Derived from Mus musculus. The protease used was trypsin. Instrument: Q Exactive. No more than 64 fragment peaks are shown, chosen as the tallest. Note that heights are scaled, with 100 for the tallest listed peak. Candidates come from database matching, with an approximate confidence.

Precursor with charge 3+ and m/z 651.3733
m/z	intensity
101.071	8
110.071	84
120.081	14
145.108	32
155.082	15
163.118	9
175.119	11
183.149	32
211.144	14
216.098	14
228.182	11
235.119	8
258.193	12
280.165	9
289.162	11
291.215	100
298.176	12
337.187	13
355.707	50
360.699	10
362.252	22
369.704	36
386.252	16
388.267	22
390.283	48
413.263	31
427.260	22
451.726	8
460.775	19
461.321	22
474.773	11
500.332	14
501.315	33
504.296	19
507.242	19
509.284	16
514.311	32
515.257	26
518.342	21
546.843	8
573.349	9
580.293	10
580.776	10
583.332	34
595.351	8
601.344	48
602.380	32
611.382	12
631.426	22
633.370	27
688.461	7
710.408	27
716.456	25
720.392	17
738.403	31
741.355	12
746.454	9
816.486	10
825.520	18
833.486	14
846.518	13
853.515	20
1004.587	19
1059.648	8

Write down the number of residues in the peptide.
Its length is 15 residues.

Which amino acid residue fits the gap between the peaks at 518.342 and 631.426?
Taking the difference yields 113.084, in agreement with leucine or isoleucine (L/I), residue mass 113.084.

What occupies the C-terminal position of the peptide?
Residue: lysine (K).

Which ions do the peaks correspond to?
291.215 [y1+ +K[iTRAQ4plex]], 390.283 [y2+ +V], 518.342 [y3+ +Q], 631.426 [y4+ +I], 846.518 [y6+ +SQ], 1004.587 [y8+ +SA], 258.193 [b1+ +[iTRAQ4plex]-L], 386.252 [b2+ +Q], 514.311 [b3+ +Q], 601.344 [b4+ +S], 738.403 [b5+ +H], 369.704 [b5++], 474.773 [b7++ +PL], 500.332 [y3-H2O+], 501.315 [y3-NH3+], 583.332 [b4-H2O+], 720.392 [b5-H2O+], 360.699 [b5-H2O++], 509.284 [b8-H2O++], 573.349 [a4+], 710.408 [a5+], 183.149 [internal PL-CO], 211.144 [internal PL], 216.098 [internal QS], 235.119 [internal HP], 280.165 [internal PLS-H2O], 298.176 [internal PLS], 101.071 [Imm-Q], 110.071 [Imm-H], 145.108 [intact tag]

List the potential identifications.
[iTRAQ4plex]-LQQSHPLSASQIQVK[iTRAQ4plex]
Assignment confidence: 99%
Other contenders: none found

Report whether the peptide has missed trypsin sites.
No missed sites.